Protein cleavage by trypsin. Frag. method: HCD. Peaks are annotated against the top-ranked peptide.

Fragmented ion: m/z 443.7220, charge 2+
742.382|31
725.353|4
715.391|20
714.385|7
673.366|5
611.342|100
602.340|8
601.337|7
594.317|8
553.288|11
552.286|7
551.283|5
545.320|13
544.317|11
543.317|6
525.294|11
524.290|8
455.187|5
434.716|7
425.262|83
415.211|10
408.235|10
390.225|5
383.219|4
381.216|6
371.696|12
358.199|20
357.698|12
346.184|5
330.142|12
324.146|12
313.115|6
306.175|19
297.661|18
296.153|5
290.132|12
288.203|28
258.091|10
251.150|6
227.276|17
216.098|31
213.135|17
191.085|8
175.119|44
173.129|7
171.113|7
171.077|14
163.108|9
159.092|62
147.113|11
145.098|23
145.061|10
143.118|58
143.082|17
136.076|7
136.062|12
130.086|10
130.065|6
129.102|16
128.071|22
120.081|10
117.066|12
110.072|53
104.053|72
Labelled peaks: {"175.12": "y1", "288.20": "y2", "425.26": "y3", "611.34": "y4", "306.18": "y4^2", "742.38": "y5", "371.70": "y5^2", "415.21": "y6^2", "145.06": "b2", "408.24": "y3-17", "594.32": "y4-17", "297.66": "y4-17^2", "725.35": "y5-17", "258.09": "b3-18", "117.07": "a2", "434.72": "prec-18^2", "251.15": "internal HI", "296.15": "internal WH-28", "324.15": "internal WH", "455.19": "internal MWH", "104.05": "imm(M)", "110.07": "imm(H)", "159.09": "imm(W)"}
Match: GSMWHIR
Probability correct: 0.99
Could also be: nothing close
Mods: none
Molecular formula: C39H59N13O9S
Precursor error: +1.7 ppm
Explained intensity: 55%
Cleavages seen: 6 of 6
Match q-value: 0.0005